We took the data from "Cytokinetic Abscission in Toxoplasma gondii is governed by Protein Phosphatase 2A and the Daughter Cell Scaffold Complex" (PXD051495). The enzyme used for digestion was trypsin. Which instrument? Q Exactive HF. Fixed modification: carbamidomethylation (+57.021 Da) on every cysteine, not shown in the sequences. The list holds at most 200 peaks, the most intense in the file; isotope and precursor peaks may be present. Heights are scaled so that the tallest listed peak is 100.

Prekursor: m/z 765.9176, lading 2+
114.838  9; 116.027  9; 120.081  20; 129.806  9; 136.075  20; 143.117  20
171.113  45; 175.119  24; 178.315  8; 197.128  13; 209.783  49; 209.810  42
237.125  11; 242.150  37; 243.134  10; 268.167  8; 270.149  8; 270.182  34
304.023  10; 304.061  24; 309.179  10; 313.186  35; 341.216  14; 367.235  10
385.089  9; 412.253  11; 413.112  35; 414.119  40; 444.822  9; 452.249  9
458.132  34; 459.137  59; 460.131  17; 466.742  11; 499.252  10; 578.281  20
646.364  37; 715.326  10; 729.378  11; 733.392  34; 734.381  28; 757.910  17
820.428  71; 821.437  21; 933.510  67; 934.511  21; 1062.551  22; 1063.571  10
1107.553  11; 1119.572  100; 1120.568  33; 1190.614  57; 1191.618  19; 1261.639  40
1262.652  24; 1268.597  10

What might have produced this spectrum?
VAVAAGELSSPVFQR
Est. probability: 0.99
Alternatives: n/a

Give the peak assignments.
1119.572,y10
820.428,y7
933.510,y8
1190.614,y11
171.113,b2
1261.639,y12
242.150,internal-AVA
646.364,y5
313.186,internal-AVAA
733.392,y6
270.182,b3
1120.568,y10 isotope
1262.652,y12 isotope
175.119,y1
1062.551,y9
821.437,y7 isotope
934.511,y8 isotope
143.117,a2
120.081,immonium F
1191.618,y11 isotope
341.216,b4
197.128,internal-PV
412.253,b5
1063.571,b12-H2O
243.134,internal-EL

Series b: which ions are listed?
b2, b3, b4 and b5.